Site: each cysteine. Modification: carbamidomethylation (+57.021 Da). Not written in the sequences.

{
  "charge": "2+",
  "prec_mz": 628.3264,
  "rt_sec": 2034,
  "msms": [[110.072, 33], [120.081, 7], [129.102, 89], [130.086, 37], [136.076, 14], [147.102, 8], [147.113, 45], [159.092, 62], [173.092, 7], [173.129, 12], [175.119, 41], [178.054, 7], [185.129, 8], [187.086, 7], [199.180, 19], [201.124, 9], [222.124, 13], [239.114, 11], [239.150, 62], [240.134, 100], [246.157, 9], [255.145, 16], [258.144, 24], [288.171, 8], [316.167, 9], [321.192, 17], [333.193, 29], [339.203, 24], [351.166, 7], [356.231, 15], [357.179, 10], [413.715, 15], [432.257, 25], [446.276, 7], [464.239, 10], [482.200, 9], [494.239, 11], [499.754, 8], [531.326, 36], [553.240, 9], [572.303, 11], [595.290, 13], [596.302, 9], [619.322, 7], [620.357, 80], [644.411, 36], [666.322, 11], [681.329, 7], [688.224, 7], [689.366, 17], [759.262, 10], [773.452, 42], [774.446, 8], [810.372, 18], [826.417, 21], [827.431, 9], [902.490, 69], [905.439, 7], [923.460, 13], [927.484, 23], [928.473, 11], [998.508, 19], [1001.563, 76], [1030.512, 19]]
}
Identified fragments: y1 = 147.113 | y2 = 333.193 | y3 = 446.276 | y5 = 689.366 | y6 = 826.417 | y6^2 = 413.715 | y7 = 927.484 | y7^2 = 464.239 | y8 = 998.508 | y8^2 = 499.754 | b3 = 258.144 | b7 = 681.329 | b8 = 810.372 | b9 = 923.460 | y1-H2O = 129.102 | y1-NH3 = 130.086 | y2-NH3 = 316.167 | b3-H2O = 240.134 | b9-H2O = 905.439 | prec-H2O^2 = 619.322 | internal-NEL = 357.179 | internal-THNE = 482.200 | internal-HNEL = 494.239 | H immonium = 110.072 | W immonium = 159.092
Proposed sequence: GSLATHNELWK 99%
PTMs: none; Precursor mass error: +2.0 ppm; Explained intensity: 44%; Protein match: Uncharacterized protein (CHLRE_12g555950v5, A0A2K3D5V4); Protein positions: 3975-3985; Observed mass: 1254.638 Da; Residues whose order the peaks leave open: G1-L3

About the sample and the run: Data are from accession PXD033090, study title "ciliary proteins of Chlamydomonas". The sample material stems from Chlamydomonas reinhardtii. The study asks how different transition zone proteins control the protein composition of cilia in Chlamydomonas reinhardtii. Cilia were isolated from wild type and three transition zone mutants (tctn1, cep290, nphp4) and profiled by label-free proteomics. Sample conditions: strain: 21gr (CC-1690, mt+); genotype: wild type; material: cilia. enzyme=trypsin. Recorded with HCD fragmentation (instrument: Q Exactive HF).